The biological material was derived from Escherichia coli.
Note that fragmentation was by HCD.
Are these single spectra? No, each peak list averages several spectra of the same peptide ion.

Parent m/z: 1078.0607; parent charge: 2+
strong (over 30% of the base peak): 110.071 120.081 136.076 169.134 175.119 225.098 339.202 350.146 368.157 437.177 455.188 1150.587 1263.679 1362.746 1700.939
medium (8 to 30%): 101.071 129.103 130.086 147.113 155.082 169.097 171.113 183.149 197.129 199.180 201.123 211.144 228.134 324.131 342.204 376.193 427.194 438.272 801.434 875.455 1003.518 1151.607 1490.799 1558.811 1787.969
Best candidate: ETHSPLQVIFQGSLLESGGR
Probability: 99%
Theoretical neutral mass: 2154.1069 Da; Backbone bonds with an ion: 10 of 19; Protein's organism: Escherichia coli
Assignments: 110.071 (immonium H); 1700.939 (y16); 368.157 (b3); 175.119 (y1); 350.146 (b3-H2O); 1263.679 (y12); 1150.587 (y11); 455.188 (b4); 339.202 (int PLQ); 120.081 (immonium F); 225.098 (int HS); 1362.746 (y13); 437.177 (b4-H2O); 376.193 (y4); 438.272 (int PLQV); 1151.607 (y11 isotope); 875.455 (y9); 1490.799 (y14); 183.149 (int PL-CO); 101.071 (immonium Q); 228.134 (int QV); 1787.969 (y17); 427.194 (a4); 1003.518 (y10); 211.144 (int PL); 201.123 (int SL)